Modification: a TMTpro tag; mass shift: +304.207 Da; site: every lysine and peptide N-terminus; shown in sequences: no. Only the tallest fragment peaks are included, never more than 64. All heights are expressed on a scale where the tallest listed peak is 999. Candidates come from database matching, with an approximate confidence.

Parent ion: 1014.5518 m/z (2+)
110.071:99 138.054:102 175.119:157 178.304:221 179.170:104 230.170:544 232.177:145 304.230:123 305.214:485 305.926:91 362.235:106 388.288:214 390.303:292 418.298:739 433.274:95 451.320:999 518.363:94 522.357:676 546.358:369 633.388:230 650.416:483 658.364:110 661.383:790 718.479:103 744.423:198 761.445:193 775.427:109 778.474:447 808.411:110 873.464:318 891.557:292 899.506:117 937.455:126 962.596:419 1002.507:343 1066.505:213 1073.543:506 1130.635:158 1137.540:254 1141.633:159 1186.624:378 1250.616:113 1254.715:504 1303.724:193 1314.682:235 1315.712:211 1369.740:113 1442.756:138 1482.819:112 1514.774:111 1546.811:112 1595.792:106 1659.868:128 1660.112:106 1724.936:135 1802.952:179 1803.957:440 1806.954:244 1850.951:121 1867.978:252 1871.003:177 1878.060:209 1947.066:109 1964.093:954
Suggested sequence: LQDM[Oxidation]EEALQQAK - 0.99
Chemical formula: C74[13C]14H148N18[15N]4O29S; Calculated mass: 2027.0854 Da; Error: +1.8 ppm; Share of listed intensity explained: 57%; Cleavages seen: 11 of 11; Protein match: Keratin, type II cytoskeletal 1b (Krt77, Q6IFZ6); Order taken from the database: none
Annotated peaks: 305.214 -> whole tag | 390.303 -> a1 | 418.298 -> b1 | 451.320 -> y1 | 518.363 -> a2 | 522.357 -> y2 | 546.358 -> b2 | 633.388 -> a3 | 650.416 -> y3 | 661.383 -> b3 | 744.423 -> b4-64 | 761.445 -> y4-17 | 778.474 -> y4 | 808.411 -> b4 | 873.464 -> b5-64 | 891.557 -> y5 | 937.455 -> b5 | 962.596 -> y6 | 1002.507 -> b6-64 | 1066.505 -> b6 | 1073.543 -> b7-64 | 1137.540 -> b7 | 1186.624 -> b8-64 | 1250.616 -> b8 | 1303.724 -> y9-64 | 1314.682 -> b9-64 | 1546.811 -> y11-64

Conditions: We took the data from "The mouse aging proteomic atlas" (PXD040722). The sample is from Mus musculus. Proteins were proteolysed with trypsin. Which instrument? Orbitrap Fusion Lumos.